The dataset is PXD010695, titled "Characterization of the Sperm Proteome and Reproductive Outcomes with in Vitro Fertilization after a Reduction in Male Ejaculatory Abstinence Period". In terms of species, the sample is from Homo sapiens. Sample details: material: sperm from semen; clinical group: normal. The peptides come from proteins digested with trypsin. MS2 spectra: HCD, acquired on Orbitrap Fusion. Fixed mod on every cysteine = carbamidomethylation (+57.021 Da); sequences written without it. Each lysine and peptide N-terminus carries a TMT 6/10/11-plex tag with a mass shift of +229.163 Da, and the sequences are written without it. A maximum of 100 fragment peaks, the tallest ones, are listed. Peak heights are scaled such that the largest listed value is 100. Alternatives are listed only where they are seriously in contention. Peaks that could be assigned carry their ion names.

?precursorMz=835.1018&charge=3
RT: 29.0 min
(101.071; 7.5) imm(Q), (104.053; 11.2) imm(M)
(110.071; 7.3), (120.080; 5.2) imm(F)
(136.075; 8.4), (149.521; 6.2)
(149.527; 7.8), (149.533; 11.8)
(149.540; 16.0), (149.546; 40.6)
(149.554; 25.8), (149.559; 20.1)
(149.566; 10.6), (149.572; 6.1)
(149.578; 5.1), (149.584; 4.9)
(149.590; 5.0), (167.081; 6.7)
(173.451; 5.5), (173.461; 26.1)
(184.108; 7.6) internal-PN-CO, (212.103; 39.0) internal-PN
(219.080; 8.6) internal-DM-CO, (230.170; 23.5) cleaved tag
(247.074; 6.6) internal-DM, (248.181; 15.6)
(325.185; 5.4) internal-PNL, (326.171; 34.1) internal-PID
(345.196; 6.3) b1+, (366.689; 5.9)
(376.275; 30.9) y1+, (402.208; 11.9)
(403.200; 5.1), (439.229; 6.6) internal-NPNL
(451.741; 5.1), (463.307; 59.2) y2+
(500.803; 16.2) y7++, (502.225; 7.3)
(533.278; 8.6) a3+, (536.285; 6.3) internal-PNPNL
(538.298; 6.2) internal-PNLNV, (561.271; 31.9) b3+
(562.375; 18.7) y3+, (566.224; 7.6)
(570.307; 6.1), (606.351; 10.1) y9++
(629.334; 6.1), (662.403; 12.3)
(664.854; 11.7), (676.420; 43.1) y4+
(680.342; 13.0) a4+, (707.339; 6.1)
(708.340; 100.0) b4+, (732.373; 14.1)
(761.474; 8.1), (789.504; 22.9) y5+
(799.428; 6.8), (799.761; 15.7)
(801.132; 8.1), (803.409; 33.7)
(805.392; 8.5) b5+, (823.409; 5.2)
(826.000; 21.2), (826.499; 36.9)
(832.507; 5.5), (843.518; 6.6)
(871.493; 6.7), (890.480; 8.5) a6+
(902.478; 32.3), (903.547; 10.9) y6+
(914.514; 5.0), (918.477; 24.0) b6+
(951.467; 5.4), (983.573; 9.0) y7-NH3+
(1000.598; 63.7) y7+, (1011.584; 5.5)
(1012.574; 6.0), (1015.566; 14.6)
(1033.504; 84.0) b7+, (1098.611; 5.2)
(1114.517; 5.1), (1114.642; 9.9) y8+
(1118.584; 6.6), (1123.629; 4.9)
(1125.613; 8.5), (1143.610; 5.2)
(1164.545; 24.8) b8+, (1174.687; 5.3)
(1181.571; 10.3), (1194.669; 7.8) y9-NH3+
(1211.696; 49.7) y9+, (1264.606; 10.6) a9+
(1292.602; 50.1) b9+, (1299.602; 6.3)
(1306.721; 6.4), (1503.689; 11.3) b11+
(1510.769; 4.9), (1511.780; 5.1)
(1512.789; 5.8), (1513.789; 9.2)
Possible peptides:
1. DSEFPIDMQPNPNLNVSK, 99%
Molecular formula: C104[13C]8H177N25[15N]2O35S; Calculated mass: 2502.2830 Da; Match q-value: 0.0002; Source protein: Sperm-associated antigen 16 protein (SPAG16, Q8N0X2)